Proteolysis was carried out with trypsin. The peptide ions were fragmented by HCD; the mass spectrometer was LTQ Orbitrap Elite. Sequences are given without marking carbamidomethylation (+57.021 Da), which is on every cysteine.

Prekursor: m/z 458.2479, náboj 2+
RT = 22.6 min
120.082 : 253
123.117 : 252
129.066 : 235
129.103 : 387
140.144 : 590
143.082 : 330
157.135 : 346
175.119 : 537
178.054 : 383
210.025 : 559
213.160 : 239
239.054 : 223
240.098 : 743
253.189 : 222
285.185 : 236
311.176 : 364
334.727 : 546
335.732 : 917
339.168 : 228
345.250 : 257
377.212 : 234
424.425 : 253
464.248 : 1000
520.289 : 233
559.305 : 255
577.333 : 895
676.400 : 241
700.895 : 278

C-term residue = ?
R (arginine).

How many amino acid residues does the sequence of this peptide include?
The peptide has 8 residues.

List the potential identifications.
(-17.03)-QQVLSTTR (0.99)

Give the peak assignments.
175.119: y_1
377.212: y_3
464.248: y_4
577.333: y_5
676.400: y_6
240.098: b_2
339.168: b_3
311.176: a_3